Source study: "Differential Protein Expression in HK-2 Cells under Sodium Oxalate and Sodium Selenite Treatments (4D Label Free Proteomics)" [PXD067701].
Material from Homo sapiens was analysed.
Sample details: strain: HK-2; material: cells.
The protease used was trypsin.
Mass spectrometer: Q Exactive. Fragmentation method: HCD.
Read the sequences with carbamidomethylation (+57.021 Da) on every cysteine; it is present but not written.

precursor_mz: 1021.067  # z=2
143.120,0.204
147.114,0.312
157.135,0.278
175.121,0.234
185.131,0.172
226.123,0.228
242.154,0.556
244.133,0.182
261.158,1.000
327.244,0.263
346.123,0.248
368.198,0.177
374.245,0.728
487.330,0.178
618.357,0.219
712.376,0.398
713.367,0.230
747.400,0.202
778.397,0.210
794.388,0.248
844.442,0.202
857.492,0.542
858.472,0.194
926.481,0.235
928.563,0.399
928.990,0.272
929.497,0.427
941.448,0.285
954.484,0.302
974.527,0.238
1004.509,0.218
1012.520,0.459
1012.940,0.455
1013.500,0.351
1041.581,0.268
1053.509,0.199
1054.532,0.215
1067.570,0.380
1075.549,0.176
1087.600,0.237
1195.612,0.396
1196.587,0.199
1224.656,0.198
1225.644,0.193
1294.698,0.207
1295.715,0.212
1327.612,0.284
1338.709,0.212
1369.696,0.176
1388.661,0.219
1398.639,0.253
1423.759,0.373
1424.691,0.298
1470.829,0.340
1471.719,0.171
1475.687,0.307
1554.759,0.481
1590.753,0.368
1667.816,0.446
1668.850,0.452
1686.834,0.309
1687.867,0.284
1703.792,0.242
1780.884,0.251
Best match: AIGISNFNHLQVEMILNK
Estimated confidence: 0.99
Modifications: none
Formula: C91H149N25O26S
Calculated monoisotopic mass: 2040.0826 Da
Taxon: Homo sapiens
Order not shown by the fragments: A1-I2, S5-F7
Fragment matches:
147.114 y1
157.135 a2
185.131 b2
242.154 b3
244.133 y2-NH3
261.158 y2
374.245 y3
487.330 y4
618.357 y5
712.376 b13^2
747.400 y6
928.990 y16^2
929.497 y16^2 M+1
954.484 b9
974.527 y8
1012.520 parent-NH3^2
1067.570 b10
1087.600 y9
1195.612 b11
1224.656 y10
1294.698 b12
1338.709 y11
1423.759 b13
1554.759 b14
1668.850 y14-H2O
1686.834 y14